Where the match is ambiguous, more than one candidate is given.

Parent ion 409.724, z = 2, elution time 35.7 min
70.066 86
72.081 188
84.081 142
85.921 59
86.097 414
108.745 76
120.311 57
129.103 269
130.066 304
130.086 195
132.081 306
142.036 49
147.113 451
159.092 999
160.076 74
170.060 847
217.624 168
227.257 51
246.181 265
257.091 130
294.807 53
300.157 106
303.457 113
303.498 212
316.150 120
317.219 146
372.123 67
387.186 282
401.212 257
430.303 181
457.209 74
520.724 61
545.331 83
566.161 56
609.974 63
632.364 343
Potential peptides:
  WSDLAVK	99%
Modifications: none; Theoretical neutral mass: 817.4334 Da; Bond coverage: 6 of 6; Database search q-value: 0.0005; From protein: T-complex protein 1 subunit gamma (CCT3, P48605); Measured neutral mass: 817.433 Da; Residues whose order the peaks leave open: none
Peaks accounted for: immonium W (159.09), y1 (147.11), immonium L/I (86.10), y6 (632.36), internal-SDLA (387.19), y1-H2O (129.10), y2 (246.18), p-NH3^2 (401.21), y1-NH3 (130.09), immonium V (72.08), y4 (430.30), y3 (317.22), immonium K-NH3 (84.08), internal-SDL (316.15), internal-DLA (300.16), y5 (545.33)

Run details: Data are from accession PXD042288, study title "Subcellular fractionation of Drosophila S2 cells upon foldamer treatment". The sample under study is from Drosophila melanogaster. The study examines how synthetic foldamers that mimic double-stranded DNA affect the chromatin-bound proteome, with a focus on interference with the origin recognition complex. Drosophila cells were grown with 10 µM foldamer or without foldamer for 48 h, then separated into subcellular fractions for proteomic comparison. Sample conditions: material: cultured cells; medium: Schneider's Drosophila medium; time: 48 h. Digestion was done with trypsin. Fragmentation by HCD; spectra measured on Q Exactive HF.